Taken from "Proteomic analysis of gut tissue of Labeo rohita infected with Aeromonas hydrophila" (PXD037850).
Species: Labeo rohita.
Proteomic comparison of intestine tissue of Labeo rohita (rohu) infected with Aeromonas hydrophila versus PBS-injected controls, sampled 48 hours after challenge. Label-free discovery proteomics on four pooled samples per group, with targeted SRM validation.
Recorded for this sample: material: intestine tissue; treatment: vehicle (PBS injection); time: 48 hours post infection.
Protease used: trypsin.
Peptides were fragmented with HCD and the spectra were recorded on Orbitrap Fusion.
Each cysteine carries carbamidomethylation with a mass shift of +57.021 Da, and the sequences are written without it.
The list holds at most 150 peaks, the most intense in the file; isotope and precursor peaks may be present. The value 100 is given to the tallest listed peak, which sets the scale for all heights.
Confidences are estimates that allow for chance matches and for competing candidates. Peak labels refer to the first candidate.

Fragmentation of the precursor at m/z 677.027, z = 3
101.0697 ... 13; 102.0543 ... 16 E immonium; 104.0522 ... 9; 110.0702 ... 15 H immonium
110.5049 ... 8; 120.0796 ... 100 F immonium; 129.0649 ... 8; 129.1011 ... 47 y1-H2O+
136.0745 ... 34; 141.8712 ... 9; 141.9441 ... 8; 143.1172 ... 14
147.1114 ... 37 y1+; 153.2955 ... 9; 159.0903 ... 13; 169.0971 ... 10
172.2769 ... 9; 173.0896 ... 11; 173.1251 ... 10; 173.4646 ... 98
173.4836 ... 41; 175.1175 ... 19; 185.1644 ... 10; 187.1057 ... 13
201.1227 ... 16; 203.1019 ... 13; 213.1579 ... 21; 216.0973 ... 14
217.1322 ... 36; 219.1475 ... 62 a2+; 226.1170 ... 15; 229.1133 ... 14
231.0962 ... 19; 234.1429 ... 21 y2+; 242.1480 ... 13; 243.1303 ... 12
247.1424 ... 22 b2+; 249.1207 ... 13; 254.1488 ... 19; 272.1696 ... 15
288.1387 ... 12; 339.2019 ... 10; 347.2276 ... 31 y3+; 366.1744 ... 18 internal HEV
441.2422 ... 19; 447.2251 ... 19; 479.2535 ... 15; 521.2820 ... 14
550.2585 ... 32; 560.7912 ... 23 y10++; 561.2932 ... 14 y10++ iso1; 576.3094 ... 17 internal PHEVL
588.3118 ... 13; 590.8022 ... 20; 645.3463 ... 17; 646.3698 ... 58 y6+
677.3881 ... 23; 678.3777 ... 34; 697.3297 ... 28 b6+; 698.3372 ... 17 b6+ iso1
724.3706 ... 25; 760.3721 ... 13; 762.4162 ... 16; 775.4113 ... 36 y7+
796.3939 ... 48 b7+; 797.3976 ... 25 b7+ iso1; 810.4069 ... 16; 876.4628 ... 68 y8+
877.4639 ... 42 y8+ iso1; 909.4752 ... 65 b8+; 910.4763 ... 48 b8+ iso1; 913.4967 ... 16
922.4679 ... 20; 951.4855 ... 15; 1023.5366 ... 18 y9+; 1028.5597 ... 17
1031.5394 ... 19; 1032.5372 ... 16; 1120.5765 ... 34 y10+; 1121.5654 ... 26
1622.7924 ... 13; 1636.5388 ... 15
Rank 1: FVSPHEVLPFTEGEILSK, 99%
PTMs: none
Matched intensity: 47%
Cleavages seen: 11 of 17
Observed mass: 2028.059 Da
Order not shown by the fragments: F1-V2, S3-E6, G13-I15